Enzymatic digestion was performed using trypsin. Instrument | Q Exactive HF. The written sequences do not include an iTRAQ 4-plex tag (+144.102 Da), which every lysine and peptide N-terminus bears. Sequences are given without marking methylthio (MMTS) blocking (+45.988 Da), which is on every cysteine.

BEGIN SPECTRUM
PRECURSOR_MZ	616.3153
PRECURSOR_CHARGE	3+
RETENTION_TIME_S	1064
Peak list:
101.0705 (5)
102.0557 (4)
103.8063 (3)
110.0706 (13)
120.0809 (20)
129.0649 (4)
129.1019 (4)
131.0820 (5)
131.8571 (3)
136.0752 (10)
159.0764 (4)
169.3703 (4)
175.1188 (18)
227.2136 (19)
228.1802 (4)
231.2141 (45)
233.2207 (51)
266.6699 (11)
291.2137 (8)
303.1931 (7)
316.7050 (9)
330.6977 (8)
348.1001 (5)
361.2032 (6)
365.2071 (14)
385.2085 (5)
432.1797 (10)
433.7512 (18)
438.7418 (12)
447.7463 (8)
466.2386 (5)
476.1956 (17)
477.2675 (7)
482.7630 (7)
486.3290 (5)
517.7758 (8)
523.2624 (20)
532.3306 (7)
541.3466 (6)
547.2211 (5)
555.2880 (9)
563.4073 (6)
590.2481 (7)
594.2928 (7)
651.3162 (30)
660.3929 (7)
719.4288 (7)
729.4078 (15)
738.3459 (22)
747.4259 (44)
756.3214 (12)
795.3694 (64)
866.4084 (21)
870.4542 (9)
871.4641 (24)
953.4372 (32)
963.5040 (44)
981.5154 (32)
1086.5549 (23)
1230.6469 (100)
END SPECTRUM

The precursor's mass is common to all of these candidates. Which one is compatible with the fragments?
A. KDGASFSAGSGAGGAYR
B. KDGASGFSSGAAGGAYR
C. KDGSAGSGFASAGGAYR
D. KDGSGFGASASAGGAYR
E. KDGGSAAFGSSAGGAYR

Option A. Matching the b and y ions to the spectrum gives 17 for A, 9 for B, 7 for C, 6 for D and 6 for E.

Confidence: 99%
Peak labels:
int(GA-CO)	101.07
immonium F	120.08
int(GA)	129.06
int(AS-CO)	131.08
immonium Y	136.08
int(AS)	159.08
y1	175.12
b2++	266.67
b4++	330.70
b5-H2O++	365.21
b6-H2O++	438.74
b6++	447.75
y4	466.24
b8-H2O++	517.78
y5	523.26
b2	532.33
b9++	555.29
y6	594.29
y7	651.32
b4	660.39
a5	719.43
b5-H2O	729.41
y8	738.35
b5	747.43
y9	795.37
y10	866.41
y11	953.44
b7-H2O	963.50
b7	981.52